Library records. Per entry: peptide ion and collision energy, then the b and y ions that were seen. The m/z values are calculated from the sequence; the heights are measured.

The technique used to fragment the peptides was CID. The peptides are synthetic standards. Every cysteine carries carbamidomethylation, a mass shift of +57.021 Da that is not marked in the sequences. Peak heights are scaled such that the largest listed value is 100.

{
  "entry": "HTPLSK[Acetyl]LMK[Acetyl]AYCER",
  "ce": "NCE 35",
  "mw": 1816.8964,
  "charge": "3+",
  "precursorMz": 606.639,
  "m_z": [175.12, 304.16, 314.13, 349.65, 353.70, 410.24, 434.70, 449.25, 464.19, 475.76, 500.22, 536.28, 556.77, 560.81, 596.33, 627.26, 641.82, 677.86, 685.33, 698.29, 706.39, 741.88, 757.88, 790.40, 819.47, 822.40, 868.40, 950.51, 999.44, 1112.52, 1120.62, 1191.66],
  "rel_int": [2, 7, 2, 3, 3, 15, 17, 5, 32, 24, 16, 2, 7, 88, 100, 57, 2, 33, 3, 49, 13, 1, 13, 4, 16, 16, 24, 9, 12, 2, 2, 2],
  "label": ["y1", "y2", "y4++", "y5++", "b6++", "b7++", "y6++", "b4", "y3", "b8++", "y7++", "b5", "y8++", "b9++", "b10++", "y4", "y9++", "b11++", "y10++", "y5", "b6", "y11++", "b12++", "y12++", "b7", "b13++", "y6", "b8", "y7", "y8", "b9", "b10"]
}

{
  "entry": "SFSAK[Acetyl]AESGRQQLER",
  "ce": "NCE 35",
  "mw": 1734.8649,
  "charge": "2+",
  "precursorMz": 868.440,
  "m_z": [304.16, 322.14, 382.18, 393.18, 417.25, 454.21, 487.26, 532.26, 545.30, 551.78, 563.28, 587.30, 596.29, 634.32, 660.32, 672.35, 673.36, 707.87, 716.86, 751.39, 763.36, 781.38, 824.92, 829.46, 850.39, 886.49, 907.42, 973.52, 1063.52, 1102.56, 1173.60, 1191.58, 1319.63, 1432.72, 1561.76],
  "rel_int": [18, 4, 7, 3, 13, 2, 47, 2, 23, 4, 10, 6, 2, 6, 4, 12, 39, 18, 4, 29, 9, 4, 9, 7, 100, 3, 2, 35, 30, 3, 5, 10, 17, 11, 67],
  "label": ["y2", "b3", "b7++", "b4", "y3", "b9++", "y8++", "b10++", "y4", "y9++", "b5", "y10++", "b11++", "b6", "b12++", "y11++", "y5", "y12++", "b13++", "y13++", "b7", "b14++", "y14++", "y6", "b8", "y7", "b9", "y8", "b10", "y9", "y10", "b11", "b12", "b13", "b14"]
}

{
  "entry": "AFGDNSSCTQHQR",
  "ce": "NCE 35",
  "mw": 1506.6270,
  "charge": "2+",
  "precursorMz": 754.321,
  "m_z": [219.11, 276.13, 303.18, 391.16, 415.19, 440.24, 458.71, 502.22, 505.20, 559.24, 568.30, 592.24, 616.76, 645.27, 667.26, 669.34, 679.27, 718.80, 829.37, 839.30, 916.41, 940.35, 1003.44, 1068.41, 1117.48, 1205.46, 1232.51, 1289.53, 1333.52],
  "rel_int": [1, 1, 31, 5, 3, 48, 2, 6, 7, 88, 26, 6, 16, 100, 2, 27, 3, 29, 33, 3, 48, 2, 33, 5, 20, 29, 3, 9, 17],
  "label": ["b2", "b3", "y2", "b4", "y6++", "y3", "y7++", "y8++", "b5", "y9++", "y4", "b6", "y10++", "y11++", "b12++", "y5", "b7", "y12++", "y6", "b8", "y7", "b9", "y8", "b10", "y9", "b11", "y10", "y11", "b12"]
}

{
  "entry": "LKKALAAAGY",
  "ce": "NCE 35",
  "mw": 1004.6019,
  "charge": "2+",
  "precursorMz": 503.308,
  "m_z": [182.08, 239.10, 242.19, 277.70, 310.14, 313.22, 348.74, 370.28, 381.18, 382.72, 384.26, 412.77, 441.32, 446.77, 452.21, 554.40, 565.30, 625.44, 636.34, 696.48, 764.43, 767.51, 824.54, 892.53],
  "rel_int": [35, 53, 26, 3, 31, 7, 10, 22, 32, 11, 49, 54, 36, 36, 49, 58, 30, 91, 16, 57, 100, 73, 27, 7],
  "label": ["y1", "y2", "b2", "b5++", "y3", "b6++", "b7++", "b3", "y4", "y8++", "b8++", "b9++", "b4", "y9++", "y5", "b5", "y6", "b6", "y7", "b7", "y8", "b8", "b9", "y9"]
}

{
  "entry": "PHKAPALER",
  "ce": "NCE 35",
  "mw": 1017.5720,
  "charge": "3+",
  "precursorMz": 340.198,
  "m_z": [175.12, 182.11, 209.13, 217.63, 235.12, 266.16, 293.17, 301.67, 304.16, 328.69, 358.22, 363.21, 392.74, 417.25, 422.74, 434.25, 461.27, 488.28, 585.34, 656.37],
  "rel_int": [5, 2, 6, 7, 14, 14, 39, 13, 13, 7, 7, 4, 22, 30, 2, 8, 100, 14, 12, 9],
  "label": ["y1", "b3++", "y3++", "b4++", "b2", "b5++", "y5++", "b6++", "y2", "y6++", "b7++", "b3", "y7++", "y3", "b8++", "b4", "y8++", "y4", "y5", "y6"]
}

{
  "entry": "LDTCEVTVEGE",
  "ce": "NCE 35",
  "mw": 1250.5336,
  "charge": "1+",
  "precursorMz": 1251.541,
  "m_z": [490.20, 534.24, 619.24, 633.31, 718.31, 819.36, 918.42, 922.38, 1023.43, 1047.47, 1104.49],
  "rel_int": [9, 3, 5, 1, 31, 20, 100, 5, 3, 77, 44],
  "label": ["b4", "y5", "b5", "y6", "b6", "b7", "b8", "y8", "y9", "b9", "b10"]
}

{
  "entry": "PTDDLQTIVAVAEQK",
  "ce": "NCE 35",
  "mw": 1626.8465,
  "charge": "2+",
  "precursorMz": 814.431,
  "m_z": [275.17, 314.13, 404.21, 429.16, 475.25, 479.78, 542.25, 574.32, 600.35, 645.36, 670.30, 715.38, 744.43, 765.90, 771.35, 857.51, 884.44, 958.56, 983.50, 1054.54, 1086.62, 1153.61, 1199.70, 1224.65, 1314.73, 1353.69, 1429.75, 1481.75, 1530.80],
  "rel_int": [8, 9, 5, 31, 67, 1, 23, 32, 2, 66, 42, 8, 100, 5, 17, 42, 24, 86, 27, 23, 63, 35, 24, 13, 11, 8, 19, 4, 3],
  "label": ["y2", "b3", "y3", "b4", "y4", "y9++", "b5", "y5", "y11++", "y6", "b6", "y13++", "y7", "y14++", "b7", "y8", "b8", "y9", "b9", "b10", "y10", "b11", "y11", "b12", "y12", "b13", "y13", "b14", "y14"]
}

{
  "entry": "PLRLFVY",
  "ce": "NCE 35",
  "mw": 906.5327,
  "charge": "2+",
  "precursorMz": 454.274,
  "m_z": [182.08, 211.14, 281.15, 314.20, 363.74, 367.25, 428.22, 480.33, 541.30, 627.40, 697.40, 726.47, 810.49],
  "rel_int": [44, 2, 15, 21, 70, 8, 1, 6, 2, 41, 11, 100, 3],
  "label": ["y1", "b2", "y2", "b5++", "b6++", "b3", "y3", "b4", "y4", "b5", "y5", "b6", "y6"]
}

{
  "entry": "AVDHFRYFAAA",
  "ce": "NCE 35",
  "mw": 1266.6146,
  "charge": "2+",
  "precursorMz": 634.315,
  "m_z": [423.20, 445.22, 491.75, 518.75, 542.26, 549.26, 554.27, 570.27, 589.79, 598.80, 698.36, 726.37, 845.43, 889.43, 982.49, 1036.50, 1097.52, 1107.54],
  "rel_int": [3, 4, 18, 27, 3, 17, 95, 11, 100, 8, 7, 4, 12, 4, 3, 4, 4, 5],
  "label": ["b4", "b7++", "y8++", "b8++", "y5", "y9++", "b9++", "b5", "b10++", "y10++", "y6", "b6", "y7", "b7", "y8", "b8", "y9", "b9"]
}

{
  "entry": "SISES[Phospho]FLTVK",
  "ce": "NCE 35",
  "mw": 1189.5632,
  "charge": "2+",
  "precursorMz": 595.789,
  "m_z": [201.12, 246.18, 288.16, 304.19, 347.23, 387.69, 417.20, 452.21, 460.31, 495.73, 552.27, 584.20, 607.38, 731.26, 774.38, 844.35, 903.42, 945.40, 990.45, 1044.46],
  "rel_int": [19, 5, 5, 2, 18, 1, 3, 6, 13, 53, 20, 6, 3, 3, 13, 3, 11, 2, 100, 5],
  "label": ["b2", "y2", "b3", "y5++", "y3", "y6++", "b4", "y7++", "y4", "y8++", "y9++", "b5", "y5", "b6", "y6", "b7", "y7", "b8", "y8", "b9"]
}

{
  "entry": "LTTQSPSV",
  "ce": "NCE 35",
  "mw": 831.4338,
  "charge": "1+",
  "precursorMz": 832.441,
  "m_z": [302.17, 389.20, 444.25, 517.26, 531.28, 618.31, 628.33, 715.36, 719.36],
  "rel_int": [24, 28, 5, 8, 100, 23, 6, 18, 3],
  "label": ["y3", "y4", "b4", "y5", "b5", "y6", "b6", "b7", "y7"]
}

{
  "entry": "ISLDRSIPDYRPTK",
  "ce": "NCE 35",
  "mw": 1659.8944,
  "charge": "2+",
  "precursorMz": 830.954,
  "m_z": [585.34, 616.84, 658.85, 664.38, 672.37, 757.90, 785.45, 876.46, 997.53, 1076.57],
  "rel_int": [2, 14, 5, 83, 1, 2, 4, 3, 100, 2],
  "label": ["b5", "y10++", "b11++", "y5", "b6", "b13++", "b7", "y7", "b9", "y9"]
}

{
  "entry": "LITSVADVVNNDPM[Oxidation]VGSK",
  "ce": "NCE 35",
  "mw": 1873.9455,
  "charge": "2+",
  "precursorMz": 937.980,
  "m_z": [291.17, 328.22, 390.23, 514.32, 537.27, 585.36, 634.32, 681.32, 700.39, 730.86, 749.35, 774.37, 799.46, 824.90, 863.39, 881.44, 898.52, 977.44, 1012.57, 1076.50, 1126.61, 1175.57, 1241.64, 1290.60, 1361.64, 1460.70, 1485.73, 1547.74, 1584.79, 1641.82, 1648.78, 1728.85],
  "rel_int": [14, 2, 9, 6, 2, 8, 77, 2, 11, 4, 38, 3, 25, 14, 25, 12, 31, 100, 8, 87, 18, 16, 40, 33, 47, 4, 8, 1, 26, 4, 1, 5],
  "label": ["y3", "b3", "y4", "b5", "y5", "b6", "y6", "y13++", "b7", "y14++", "y7", "y15++", "b8", "y16++", "y8", "y17++", "b9", "y9", "b10", "y10", "b11", "y11", "b12", "y12", "y13", "y14", "b14", "y15", "b15", "b16", "y16", "b17"]
}